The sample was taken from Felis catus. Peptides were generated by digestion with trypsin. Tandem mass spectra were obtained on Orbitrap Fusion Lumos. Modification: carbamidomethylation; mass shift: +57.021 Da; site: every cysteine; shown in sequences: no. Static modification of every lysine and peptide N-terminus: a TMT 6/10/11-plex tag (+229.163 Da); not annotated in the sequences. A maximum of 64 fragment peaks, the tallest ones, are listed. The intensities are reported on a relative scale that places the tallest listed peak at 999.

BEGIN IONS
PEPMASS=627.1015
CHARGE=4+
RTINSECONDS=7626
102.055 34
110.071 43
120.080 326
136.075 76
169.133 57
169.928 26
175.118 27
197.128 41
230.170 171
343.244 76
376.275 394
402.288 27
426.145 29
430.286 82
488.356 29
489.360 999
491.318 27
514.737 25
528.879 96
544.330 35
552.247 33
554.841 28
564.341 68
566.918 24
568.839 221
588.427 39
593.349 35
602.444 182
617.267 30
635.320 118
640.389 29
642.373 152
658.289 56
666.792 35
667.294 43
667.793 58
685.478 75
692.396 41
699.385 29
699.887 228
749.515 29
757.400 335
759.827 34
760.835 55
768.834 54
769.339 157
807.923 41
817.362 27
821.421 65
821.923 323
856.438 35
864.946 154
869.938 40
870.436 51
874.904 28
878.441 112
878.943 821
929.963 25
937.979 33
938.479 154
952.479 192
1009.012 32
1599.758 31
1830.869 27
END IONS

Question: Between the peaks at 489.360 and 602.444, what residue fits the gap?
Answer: The match is leucine or isoleucine (L/I): gap 113.084, residue mass 113.084.

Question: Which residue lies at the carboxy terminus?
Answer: K = lysine.

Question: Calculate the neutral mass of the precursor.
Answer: The calculation (m/z − 1.00728) × 4 returns 2504.377 Da.

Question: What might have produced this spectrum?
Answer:
  SIYGEKFDDENFILK - firm

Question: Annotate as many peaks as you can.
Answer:
* 376.275 = y1
* 489.360 = y2
* 602.444 = y3
* 749.515 = y4
* 430.286 = b2
* 593.349 = b3
* 568.839 = b6 2+
* 642.373 = b7 2+
* 699.887 = b8 2+
* 757.400 = b9 2+
* 821.923 = b10 2+
* 878.943 = b11 2+
* 952.479 = b12 2+
* 1009.012 = b13 2+
* 869.938 = b11-H2O 2+
* 870.436 = b11-NH3 2+
* 402.288 = a2
* 544.330 = GEK internal
* 102.055 = immonium E
* 120.080 = immonium F
* 136.075 = immonium Y
* 230.170 = whole tag